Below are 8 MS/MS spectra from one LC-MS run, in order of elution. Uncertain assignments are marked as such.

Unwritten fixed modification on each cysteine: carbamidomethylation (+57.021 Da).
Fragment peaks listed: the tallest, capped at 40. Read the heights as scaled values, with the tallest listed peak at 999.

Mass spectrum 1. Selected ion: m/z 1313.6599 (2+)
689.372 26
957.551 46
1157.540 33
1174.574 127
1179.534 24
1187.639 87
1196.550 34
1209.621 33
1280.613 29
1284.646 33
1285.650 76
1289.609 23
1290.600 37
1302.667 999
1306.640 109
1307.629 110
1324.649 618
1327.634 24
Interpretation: [Acetyl]-LWFIPNMARMRMTCIQVTMGK
Estimated confidence: 60%
Close rivals: anything else (40%)
Observed mass: 2625.305 Da
Fragment ions:
y11	1324.649
b10	1302.667
y11-H2O	1306.640
y11-NH3	1307.629
b10-H2O	1284.646

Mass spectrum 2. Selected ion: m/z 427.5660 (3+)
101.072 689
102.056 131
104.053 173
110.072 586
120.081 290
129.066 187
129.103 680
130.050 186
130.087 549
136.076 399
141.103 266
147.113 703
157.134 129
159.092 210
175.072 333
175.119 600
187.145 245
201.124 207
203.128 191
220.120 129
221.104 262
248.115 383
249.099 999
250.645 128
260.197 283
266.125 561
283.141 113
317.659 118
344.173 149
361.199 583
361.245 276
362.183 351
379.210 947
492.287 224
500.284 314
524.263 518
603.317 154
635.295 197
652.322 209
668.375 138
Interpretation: QHLPGQQMTLK
Estimated confidence: 99%
Protein match: Complement C3 (C3, A0A9L0RG95) | Observed mass: 1279.676 Da
Fragment ions:
y1	147.113
y2	260.197
y3	361.245
y4	492.287
b2	266.125
b3	379.210
y1-H2O	129.103
y1-NH3	130.087
y5-NH3	603.317
b2-H2O	248.115
b2-NH3	249.099
b3-H2O	361.199
b3-NH3	362.183
a1	101.072
PGQ internal	283.141
immonium M	104.053
immonium H	110.072

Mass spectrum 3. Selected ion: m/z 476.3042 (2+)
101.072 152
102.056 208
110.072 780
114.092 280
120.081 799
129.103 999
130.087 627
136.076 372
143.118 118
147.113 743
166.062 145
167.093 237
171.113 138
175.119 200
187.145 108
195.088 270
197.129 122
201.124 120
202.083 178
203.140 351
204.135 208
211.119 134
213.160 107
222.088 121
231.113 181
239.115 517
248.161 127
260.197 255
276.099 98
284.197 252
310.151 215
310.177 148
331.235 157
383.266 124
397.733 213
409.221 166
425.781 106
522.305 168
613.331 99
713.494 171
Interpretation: THAVLVALK
Estimated confidence: 99%
Observed mass: 950.594 Da
Fragment ions:
y1	147.113
y2	260.197
y3	331.235
y7	713.494
y8++	425.781
b2	239.115
b3	310.151
b4	409.221
b5	522.305
y1-H2O	129.103
y1-NH3	130.087
a2	211.119
AVL internal	284.197
AVLV internal	383.266
immonium H	110.072

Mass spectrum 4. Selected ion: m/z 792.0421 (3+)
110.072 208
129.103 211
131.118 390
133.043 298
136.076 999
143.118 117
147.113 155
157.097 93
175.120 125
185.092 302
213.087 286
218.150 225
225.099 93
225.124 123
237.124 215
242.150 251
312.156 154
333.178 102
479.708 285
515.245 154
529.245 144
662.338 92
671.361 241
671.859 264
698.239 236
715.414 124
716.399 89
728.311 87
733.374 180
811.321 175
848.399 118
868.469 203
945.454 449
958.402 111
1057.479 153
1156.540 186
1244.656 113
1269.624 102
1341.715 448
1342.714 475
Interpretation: DPVQCSRDVVICPDASLEDAK
Estimated confidence: 99%
Protein match: protein deglycase (PARK7, A0A9L0SBB9) | Observed mass: 2373.104 Da
Fragment ions:
y1	147.113
y2	218.150
y3	333.178
y6	662.338
y7	733.374
y8	848.399
y9	945.454
b2	213.087
b3	312.156
b8	958.402
b8++	479.708
b9	1057.479
b9++	529.245
b10	1156.540
b11	1269.624
y1-H2O	129.103
a2	185.092
immonium C(cam)	133.043

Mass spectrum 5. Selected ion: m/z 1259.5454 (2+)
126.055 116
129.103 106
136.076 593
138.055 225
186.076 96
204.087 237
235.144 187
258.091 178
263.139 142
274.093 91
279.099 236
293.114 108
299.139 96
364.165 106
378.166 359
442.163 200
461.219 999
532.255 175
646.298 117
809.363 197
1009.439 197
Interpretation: VYDYYETDEFAIAEYNAPCGK
Estimated confidence: 90%
Protein match: Alpha-2-macroglobulin (A2M, F6RI47) | Observed mass: 2517.076 Da
Fragment ions:
y3	364.165
y4	461.219
y5	532.255
y6	646.298
y7	809.363
y9	1009.439
b2	263.139
b3	378.166
y1-H2O	129.103
a2	235.144
PC internal	258.091
YD internal	279.099
YE internal	293.114
YDY internal	442.163
immonium Y	136.076

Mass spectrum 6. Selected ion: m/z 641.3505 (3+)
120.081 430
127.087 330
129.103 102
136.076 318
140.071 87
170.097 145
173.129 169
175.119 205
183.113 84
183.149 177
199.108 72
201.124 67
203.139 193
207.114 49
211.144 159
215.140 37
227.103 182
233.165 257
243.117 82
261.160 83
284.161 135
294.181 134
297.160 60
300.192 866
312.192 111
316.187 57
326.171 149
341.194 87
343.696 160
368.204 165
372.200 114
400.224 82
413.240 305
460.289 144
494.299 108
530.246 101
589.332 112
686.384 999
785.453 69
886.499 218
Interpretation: LFDSYPITVTVPEVVSR
Estimated confidence: 90%
Protein match: Clusterin (CLU, Q29482) | Observed mass: 1921.030 Da
Fragment ions:
y1	175.119
y4	460.289
y5	589.332
y6	686.384
y6++	343.696
y7	785.453
y8	886.499
b2	261.160
a2	233.165
TV-CO internal	173.129
TV-H2O internal	183.113
PI-CO internal	183.149
PE-CO internal	199.108
TV internal	201.124
PI internal	211.144
IT internal	215.140
PE internal	227.103
PIT-H2O internal	294.181
VTV internal	300.192
PIT internal	312.192
VPE internal	326.171
immonium F	120.081
immonium Y	136.076

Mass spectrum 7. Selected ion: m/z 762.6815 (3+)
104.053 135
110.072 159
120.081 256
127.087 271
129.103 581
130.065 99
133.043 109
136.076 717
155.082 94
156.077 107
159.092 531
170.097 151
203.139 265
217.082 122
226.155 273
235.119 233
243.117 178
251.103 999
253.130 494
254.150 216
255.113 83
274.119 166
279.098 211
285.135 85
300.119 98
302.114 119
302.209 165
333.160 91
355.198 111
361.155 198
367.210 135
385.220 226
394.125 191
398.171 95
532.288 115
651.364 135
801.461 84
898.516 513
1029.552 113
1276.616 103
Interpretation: DYDWTSELCSMPGVIFHTK
Estimated confidence: 90%
Observed mass: 2285.023 Da
Fragment ions:
y3	385.220
y4	532.288
y7	801.461
y8	898.516
y9	1029.552
y11	1276.616
b2	279.098
b3	394.125
y1-H2O	129.103
y3-H2O	367.210
a2	251.103
PG-CO internal	127.087
PG internal	155.082
SE internal	217.082
PGV internal	254.150
DW-CO internal	274.119
FH internal	285.135
DW internal	302.114
LCS internal	361.155
PGVIFH internal	651.364
immonium M	104.053
immonium H	110.072
immonium F	120.081
immonium C(cam)	133.043
immonium Y	136.076
immonium W	159.092

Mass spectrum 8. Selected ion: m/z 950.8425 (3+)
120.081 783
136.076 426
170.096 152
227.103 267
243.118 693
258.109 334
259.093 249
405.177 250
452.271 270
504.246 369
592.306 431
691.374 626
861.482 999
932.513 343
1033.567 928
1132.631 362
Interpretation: AGEFVVALGSPFSLQNTVTAGIVSTTQR
Estimated confidence: 90%
Protein match: HtrA serine peptidase 4 (HTRA4, F6QQ32) | Observed mass: 2849.506 Da
Fragment ions:
y5	592.306
y6	691.374
y8	861.482
y9	932.513
y10	1033.567
y11	1132.631
b3	258.109
b4	405.177
b5	504.246
immonium F	120.081

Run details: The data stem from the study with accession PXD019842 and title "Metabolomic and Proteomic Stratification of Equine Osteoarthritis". Biological source: Equus caballus. Synovial fluid from horses with varying osteoarthritis severity was analysed by label-free proteomics, both native and after ProteoMiner depletion. The study aims to find protein markers that stratify osteoarthritis severity. Synovial fluid treated with hyaluronidase and filtered; native or ProteoMiner-depleted; trypsin (plus Lys-C for depleted) digestion; nanoLC Q Exactive, 60, 90 or 120 min gradients. The sample: material: synovial fluid; extract: ProteoMiner depleted. The protein sample was treated with trypsin for digestion. Instrument of acquisition: Q Exactive.